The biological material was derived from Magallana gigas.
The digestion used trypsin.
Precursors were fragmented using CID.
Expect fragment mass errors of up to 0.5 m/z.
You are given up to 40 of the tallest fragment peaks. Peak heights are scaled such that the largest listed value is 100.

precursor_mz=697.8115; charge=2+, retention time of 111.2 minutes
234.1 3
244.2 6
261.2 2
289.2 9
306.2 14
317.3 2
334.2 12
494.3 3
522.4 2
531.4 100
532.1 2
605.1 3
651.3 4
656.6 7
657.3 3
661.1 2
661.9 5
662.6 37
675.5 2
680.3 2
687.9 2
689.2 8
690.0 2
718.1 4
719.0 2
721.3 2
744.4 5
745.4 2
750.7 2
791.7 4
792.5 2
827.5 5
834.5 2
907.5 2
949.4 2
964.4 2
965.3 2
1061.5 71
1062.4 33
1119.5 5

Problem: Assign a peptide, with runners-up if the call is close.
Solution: WFPGYSYGFDR (99%)

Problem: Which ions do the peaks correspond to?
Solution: {"306.2": "a2", "334.2": "b2", "494.3": "y4", "531.4": "y9++", "605.1": "y10++", "651.3": "b5", "721.3": "b6-NH3", "744.4": "y6", "745.4": "y6 M+1", "1061.5": "y9", "1062.4": "y9 M+1"}

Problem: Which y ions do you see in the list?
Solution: y4, y6, y9 and y10.